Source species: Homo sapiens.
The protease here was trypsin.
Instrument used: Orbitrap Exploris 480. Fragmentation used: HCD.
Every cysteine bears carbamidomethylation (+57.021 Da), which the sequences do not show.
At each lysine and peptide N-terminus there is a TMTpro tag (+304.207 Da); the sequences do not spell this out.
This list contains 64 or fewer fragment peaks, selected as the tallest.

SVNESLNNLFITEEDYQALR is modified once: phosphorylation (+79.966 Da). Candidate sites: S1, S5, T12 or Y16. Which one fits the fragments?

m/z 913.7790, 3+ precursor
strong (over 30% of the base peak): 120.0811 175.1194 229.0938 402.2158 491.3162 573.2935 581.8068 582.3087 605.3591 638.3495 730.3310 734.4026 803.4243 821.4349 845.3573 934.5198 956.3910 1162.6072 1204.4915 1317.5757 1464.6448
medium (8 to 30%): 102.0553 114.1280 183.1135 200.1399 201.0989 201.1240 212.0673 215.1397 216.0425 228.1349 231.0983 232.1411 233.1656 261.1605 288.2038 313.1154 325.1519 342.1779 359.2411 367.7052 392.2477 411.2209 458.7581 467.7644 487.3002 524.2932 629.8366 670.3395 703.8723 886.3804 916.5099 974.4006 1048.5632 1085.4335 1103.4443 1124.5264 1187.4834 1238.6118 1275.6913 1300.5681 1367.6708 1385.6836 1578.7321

The modified site is Y16, giving SVNESLNNLFITEEDY(+79.97)QALR. It is Y16, and not T12, that fits y5 at 730.3310, y6 at 845.3573 and y7 at 974.4006. The ions b5 at 821.4349, y9 at 1204.4915 and y10 at 1317.5757 fit Y16 and not S5. A modification at Y16 accounts for b5 at 821.4349, y9 at 1204.4915 and y10 at 1317.5757, whereas one at S1 does not.

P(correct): 99%
Assignments: 102.0553 = imm(E), 120.0811 = imm(F), 175.1194 = y1, 183.1135 = internal SL-H2O, 200.1399 = internal LN-CO, 201.0989 = internal NN-CO, 201.1240 = internal SL, 215.1397 = internal IT, 216.0425 = imm(Y(ph)), 228.1349 = internal LN, 229.0938 = internal NN, 231.0983 = internal TE, 233.1656 = internal LF-CO, 261.1605 = internal LF, 288.2038 = y2, 342.1779 = internal LNN, 359.2411 = y3, 392.2477 = b1, 487.3002 = y4, 491.3162 = b2, 605.3591 = b3, 730.3310 = y5, 734.4026 = b4, 803.4243 = b5-H2O, 821.4349 = b5, 845.3573 = y6, 916.5099 = b6-H2O, 934.5198 = b6, 956.3910 = y7-H2O, 974.4006 = y7, 1048.5632 = b7, 1085.4335 = y8-H2O, 1103.4443 = y8, 1162.6072 = b8, 1204.4915 = y9, 1275.6913 = b9, 1317.5757 = y10, 1464.6448 = y11